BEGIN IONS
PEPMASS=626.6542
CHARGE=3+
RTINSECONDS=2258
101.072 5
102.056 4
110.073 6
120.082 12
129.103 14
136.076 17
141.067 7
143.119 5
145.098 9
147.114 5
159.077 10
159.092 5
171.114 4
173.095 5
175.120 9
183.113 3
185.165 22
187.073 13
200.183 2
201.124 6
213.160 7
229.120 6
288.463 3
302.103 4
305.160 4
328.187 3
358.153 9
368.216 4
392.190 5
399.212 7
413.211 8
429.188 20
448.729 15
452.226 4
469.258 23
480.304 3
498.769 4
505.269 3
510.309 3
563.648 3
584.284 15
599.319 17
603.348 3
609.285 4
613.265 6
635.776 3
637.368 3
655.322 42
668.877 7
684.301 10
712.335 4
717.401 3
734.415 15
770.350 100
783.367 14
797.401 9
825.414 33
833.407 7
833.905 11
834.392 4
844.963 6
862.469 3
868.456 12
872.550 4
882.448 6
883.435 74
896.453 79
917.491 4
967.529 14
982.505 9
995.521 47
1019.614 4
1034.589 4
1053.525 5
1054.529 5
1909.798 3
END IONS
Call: LVDRDPEAVLDADFFR
Match confidence: 0.99
Modified residues: none
Molecular formula: C84H128N22O27
Precursor mass error: +4.7 ppm
Intensity explained: 70%
Bonds covered: 11 of 15
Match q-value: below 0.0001
Precursor neutral mass: 1876.941 Da
Order not fixed by the main ion series: L1-V2, R4-D5, P6-E7
Peak identities:
175.120,y1
469.258,y3
584.284,y4
655.322,y5
770.350,y6
883.435,y7
982.505,y8
833.407,y14 2+
213.160,b2
328.187,b3
599.319,b5
825.414,b7
413.211,b7 2+
896.453,b8
448.729,b8 2+
995.521,b9
305.160,y2-NH3
452.226,y3-NH3
185.165,a2
868.456,a8
967.529,a9
143.119,AV-CO internal
159.077,DA-CO internal
171.114,AV internal
187.073,DA internal
201.124,LD-CO internal
229.120,LD internal
302.103,DAD internal
102.056,Imm-E
120.082,Imm-F
833.905,y14 2+ isotope

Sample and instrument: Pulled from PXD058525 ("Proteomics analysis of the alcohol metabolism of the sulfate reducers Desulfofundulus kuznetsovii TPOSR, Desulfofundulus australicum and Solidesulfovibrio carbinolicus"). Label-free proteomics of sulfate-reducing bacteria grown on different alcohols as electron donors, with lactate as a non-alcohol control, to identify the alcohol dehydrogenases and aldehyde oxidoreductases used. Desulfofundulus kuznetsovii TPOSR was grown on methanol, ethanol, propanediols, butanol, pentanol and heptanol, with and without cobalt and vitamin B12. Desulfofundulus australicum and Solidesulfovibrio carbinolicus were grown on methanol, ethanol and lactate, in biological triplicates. Sample conditions: material: cells; genotype: wild type; treatment: electron donor: methanol; dose: 20 mM; medium: sulfate basal medium with cobalt and vitamin B12; time: mid-exponential phase. Protease for the digest: trypsin. Instrument: Orbitrap Exploris 480, HCD.